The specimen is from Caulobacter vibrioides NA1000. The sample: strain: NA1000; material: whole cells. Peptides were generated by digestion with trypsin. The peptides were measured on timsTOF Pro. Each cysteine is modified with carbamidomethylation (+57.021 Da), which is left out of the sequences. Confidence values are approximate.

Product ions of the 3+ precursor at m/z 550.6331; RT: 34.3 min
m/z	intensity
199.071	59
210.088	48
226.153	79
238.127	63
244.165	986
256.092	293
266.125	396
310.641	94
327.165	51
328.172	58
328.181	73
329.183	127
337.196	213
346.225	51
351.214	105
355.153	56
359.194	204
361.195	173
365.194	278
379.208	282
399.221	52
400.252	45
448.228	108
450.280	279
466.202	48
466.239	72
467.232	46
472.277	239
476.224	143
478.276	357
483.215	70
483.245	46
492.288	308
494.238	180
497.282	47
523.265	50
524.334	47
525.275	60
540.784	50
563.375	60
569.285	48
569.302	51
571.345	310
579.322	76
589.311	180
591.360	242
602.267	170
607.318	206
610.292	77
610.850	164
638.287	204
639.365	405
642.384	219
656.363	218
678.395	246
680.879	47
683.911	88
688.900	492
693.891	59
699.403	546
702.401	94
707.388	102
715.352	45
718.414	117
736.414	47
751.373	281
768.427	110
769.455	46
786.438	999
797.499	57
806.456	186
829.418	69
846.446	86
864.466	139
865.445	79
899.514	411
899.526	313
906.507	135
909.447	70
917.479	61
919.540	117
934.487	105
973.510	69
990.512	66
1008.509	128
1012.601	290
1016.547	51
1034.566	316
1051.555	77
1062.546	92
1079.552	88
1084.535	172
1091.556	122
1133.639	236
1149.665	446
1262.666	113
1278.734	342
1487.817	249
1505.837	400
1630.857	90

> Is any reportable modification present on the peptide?
No modification to report.

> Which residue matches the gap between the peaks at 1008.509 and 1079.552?
A difference of 71.043 is observed; it matches alanine (A), residue mass 71.037.

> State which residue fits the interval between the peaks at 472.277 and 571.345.
The peaks are 99.068 apart, matching valine (V) with residue mass 99.068.

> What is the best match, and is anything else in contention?
GSEVGAHILSGAVIDPK
ID confidence: almost certain

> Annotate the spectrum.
{"y2+ +PK": 244.165, "y3+ +D": 359.194, "y4+ +I": 472.277, "y5+ +V": 571.345, "y6+ +A": 642.384, "y7+ +G": 699.403, "y8+ +S": 786.438, "y9+ +L": 899.514, "y10+ +I": 1012.601, "y11+ +H": 1149.665, "y12++ +A": 610.850, "y13++ +G": 639.365, "y14++ +V": 688.900, "y15+ +E": 1505.837, "b7+": 638.287, "b8+ +I": 751.373, "b9+ +L": 864.466, "b11+ +SG": 1008.509, "b12+ +A": 1079.552, "y2-H2O+": 226.153, "y8-H2O+": 768.427, "y15-H2O+": 1487.817, "b3-H2O+": 256.092, "b6-H2O+": 483.215, "b7-H2O++": 310.641, "b9-H2O+": 846.446, "b11-H2O+": 990.512, "a7+": 610.292, "a12+": 1051.555, "internal-GAH": 266.125, "internal-LSGA": 329.183, "internal-VGAH": 365.194, "internal-GAHI": 379.208, "internal-AVID": 399.221}